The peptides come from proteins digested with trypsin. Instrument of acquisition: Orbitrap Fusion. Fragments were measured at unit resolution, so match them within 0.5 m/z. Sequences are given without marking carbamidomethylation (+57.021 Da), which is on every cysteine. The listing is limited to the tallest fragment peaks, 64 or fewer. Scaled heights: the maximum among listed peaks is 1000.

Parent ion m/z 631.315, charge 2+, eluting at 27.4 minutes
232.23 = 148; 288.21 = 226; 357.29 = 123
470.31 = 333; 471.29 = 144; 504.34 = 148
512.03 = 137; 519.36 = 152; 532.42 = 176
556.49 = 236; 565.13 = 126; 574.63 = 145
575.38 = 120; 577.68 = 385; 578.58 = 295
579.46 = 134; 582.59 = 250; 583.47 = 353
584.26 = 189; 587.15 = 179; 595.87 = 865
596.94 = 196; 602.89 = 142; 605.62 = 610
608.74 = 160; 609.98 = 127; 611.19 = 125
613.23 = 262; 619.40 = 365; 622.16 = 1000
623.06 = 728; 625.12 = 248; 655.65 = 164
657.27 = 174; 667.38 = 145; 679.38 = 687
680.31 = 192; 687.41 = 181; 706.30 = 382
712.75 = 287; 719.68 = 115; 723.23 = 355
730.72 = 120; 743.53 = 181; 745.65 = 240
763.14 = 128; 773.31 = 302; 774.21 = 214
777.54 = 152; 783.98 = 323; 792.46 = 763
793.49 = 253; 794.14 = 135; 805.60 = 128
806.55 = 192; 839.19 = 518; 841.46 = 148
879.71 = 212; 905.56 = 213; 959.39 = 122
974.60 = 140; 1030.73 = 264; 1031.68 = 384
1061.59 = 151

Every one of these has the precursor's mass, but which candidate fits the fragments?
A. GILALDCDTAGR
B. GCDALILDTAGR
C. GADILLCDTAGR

GADILLCDTAGR, listed as C. Ion types: b and y; matched: 9 for A, 7 for B and 12 for C.

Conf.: 0.99
Labelled peaks: 622.16: precursor-H2O^2, 792.46: y_7, 679.38: y_6, 583.47: b_6, 470.31: b_5, 793.49: y_7+i, 905.56: y_8, 680.31: y_6+i, 743.53: b_7, 519.36: y_5, 232.23: y_2, 471.29: b_5+i, 602.89: y_11^2, 357.29: b_4